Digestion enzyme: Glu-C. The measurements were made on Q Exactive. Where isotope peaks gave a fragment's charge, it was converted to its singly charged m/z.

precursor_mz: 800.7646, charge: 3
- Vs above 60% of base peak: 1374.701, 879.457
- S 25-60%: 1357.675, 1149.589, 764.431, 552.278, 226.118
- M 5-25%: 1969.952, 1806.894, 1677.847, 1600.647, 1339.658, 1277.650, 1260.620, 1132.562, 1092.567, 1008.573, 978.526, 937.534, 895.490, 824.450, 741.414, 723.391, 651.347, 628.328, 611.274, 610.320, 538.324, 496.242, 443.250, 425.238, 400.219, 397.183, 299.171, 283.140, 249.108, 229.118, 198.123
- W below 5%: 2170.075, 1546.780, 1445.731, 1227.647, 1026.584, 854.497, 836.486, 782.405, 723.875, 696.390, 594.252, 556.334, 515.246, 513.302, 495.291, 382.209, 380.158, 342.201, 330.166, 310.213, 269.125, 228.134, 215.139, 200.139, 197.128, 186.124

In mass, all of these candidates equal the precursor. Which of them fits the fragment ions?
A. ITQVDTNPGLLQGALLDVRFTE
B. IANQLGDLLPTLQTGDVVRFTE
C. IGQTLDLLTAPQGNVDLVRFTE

C - IGQTLDLLTAPQGNVDLVRFTE.

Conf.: 99%
Peak assignments: 197.13: int TL-18 | 198.12: int PQ-28 | 215.14: int TL | 226.12: int PQ | 229.12: int LD | 249.11: y2 | 283.14: int PQG | 299.17: b3 | 330.17: int TLD | 342.20: int LDL | 382.21: b4-18 | 397.18: int PQGN | 400.22: b4 | 443.25: int TLDL | 495.29: b5-18 | 513.30: b5 | 552.28: y4 | 610.32: b6-18 | 611.27: int PQGNVD | 628.33: b6 | 651.35: y5 | 741.41: b7 | 764.43: y6 | 836.49: b8-18 | 854.50: b8 | 879.46: y7 | 937.53: b9-18 | 978.53: y8 | 1008.57: b10-18 | 1026.58: b10 | 1092.57: y9 | 1132.56: y10-17 | 1149.59: y10 | 1260.62: y11-17 | 1277.65: y11 | 1357.68: y12-17 | 1374.70: y12 | 1445.73: y13 | 1546.78: y14